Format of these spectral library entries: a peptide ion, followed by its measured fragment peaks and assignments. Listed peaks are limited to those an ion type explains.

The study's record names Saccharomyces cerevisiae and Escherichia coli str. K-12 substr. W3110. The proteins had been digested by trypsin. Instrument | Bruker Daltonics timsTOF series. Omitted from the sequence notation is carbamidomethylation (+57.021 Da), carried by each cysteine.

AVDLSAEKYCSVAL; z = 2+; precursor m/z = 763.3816
286.142: 100 = b3+,
389.237: 26 = y4+,
399.222: 38 = b4+,
814.418: 26 = b8+,
959.464: 57 = b9-H2O+,
977.493: 52 = b9+,
1040.508: 58 = y9+,
1127.527: 67 = y10+,
1137.521: 37 = b10+,
1224.553: 37 = b11+,
1240.600: 35 = y11+
Conf.: firm

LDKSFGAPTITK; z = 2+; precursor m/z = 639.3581
426.231: 15 = b4-H2O+,
444.244: 55 = b4+,
462.290: 11 = y4+,
559.344: 68 = y5+,
591.308: 16 = b5+,
630.386: 14 = y6+,
687.404: 45 = y7+,
701.365: 11 = b7-H2O+,
719.377: 31 = b7+,
834.471: 75 = y8+,
903.496: 19 = y9-H2O+,
921.501: 100 = y9+,
1049.595: 56 = y10+,
1164.626: 49 = y11+,
1277.702: 95 = precursor+
Conf.: firm

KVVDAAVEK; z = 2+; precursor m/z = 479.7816
258.145: 15 = y2-H2O+,
259.128: 6 = y2-NH3+,
276.153: 18 = y2+,
327.239: 10 = b3+,
357.177: 38 = internal-VDAA,
357.210: 6 = y3-H2O+,
375.225: 15 = y3+,
385.209: 13 = internal-VVDA,
425.246: 4 = b4-NH3+,
428.256: 7 = y4-H2O+,
446.257: 15 = y4+,
496.281: 4 = b5-NH3+,
513.301: 17 = b5+,
517.296: 26 = y5+,
567.316: 11 = b6-NH3+,
584.340: 25 = b6+,
632.323: 45 = y6+,
655.413: 12 = a7+,
665.391: 5 = b7-H2O+,
666.379: 8 = b7-NH3+,
683.405: 11 = b7+,
713.378: 5 = y7-H2O+,
731.395: 100 = y7+,
830.462: 40 = y8+
Conf.: firm

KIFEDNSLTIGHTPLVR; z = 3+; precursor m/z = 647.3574
312.190: 6 = internal-TPL,
361.717: 6 = y6++,
392.146: 7 = internal-FED,
484.325: 26 = y4+,
488.288: 9 = y9-H2O++,
585.372: 38 = y5+,
722.433: 21 = y6+,
761.444: 26 = y7-H2O+,
779.453: 98 = y7+,
816.379: 8 = b7-H2O+,
834.395: 10 = b7+,
892.536: 20 = y8+,
906.479: 7 = y16++,
929.466: 7 = b8-H2O+,
993.580: 49 = y9+,
1030.515: 13 = b9-H2O+,
1048.531: 17 = b9+,
1106.664: 7 = y10+,
1422.768: 24 = y13+,
1533.794: 18 = y14-H2O+,
1551.812: 24 = y14+,
1680.860: 23 = y15-H2O+,
1698.879: 100 = y15+,
1940.053: 39 = precursor+
Conf.: firm